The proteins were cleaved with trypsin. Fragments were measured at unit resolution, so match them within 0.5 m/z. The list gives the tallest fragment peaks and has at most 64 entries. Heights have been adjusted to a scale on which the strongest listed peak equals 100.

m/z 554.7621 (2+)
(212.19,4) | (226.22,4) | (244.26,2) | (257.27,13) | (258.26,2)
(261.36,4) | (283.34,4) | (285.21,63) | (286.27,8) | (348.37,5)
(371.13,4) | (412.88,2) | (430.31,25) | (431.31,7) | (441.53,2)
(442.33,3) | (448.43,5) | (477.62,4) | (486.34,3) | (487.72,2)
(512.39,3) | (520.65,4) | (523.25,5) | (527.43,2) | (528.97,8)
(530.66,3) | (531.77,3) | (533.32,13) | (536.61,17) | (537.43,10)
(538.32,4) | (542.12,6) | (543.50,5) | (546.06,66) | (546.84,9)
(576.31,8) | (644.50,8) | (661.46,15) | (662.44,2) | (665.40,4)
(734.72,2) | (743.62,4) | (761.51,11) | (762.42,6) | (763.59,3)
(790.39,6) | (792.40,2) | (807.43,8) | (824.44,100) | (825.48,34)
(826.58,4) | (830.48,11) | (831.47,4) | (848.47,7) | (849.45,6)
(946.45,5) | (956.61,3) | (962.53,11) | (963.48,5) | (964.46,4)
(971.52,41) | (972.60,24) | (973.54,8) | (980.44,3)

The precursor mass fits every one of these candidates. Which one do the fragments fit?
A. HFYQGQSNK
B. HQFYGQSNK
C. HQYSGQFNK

Chosen: A (HFYQGQSNK).

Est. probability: 0.99
Peak identities:
ion	m/z
y7	824.44
precursor-H2O++	546.06
b2	285.21
y8	971.52
y7 isotope	825.48
b3-H2O	430.31
y8 isotope	972.60
y6	661.46
y5	533.32
a2	257.27
b7-H2O	830.48
b8	962.53
b6	761.51
y7-NH3	807.43
b4	576.31
b7	848.47
b3-H2O isotope	431.31
b6 isotope	762.42
b8 isotope	963.48
y3	348.37
y2	261.36
y8++	486.34
y2-NH3	244.26
y6 isotope	662.44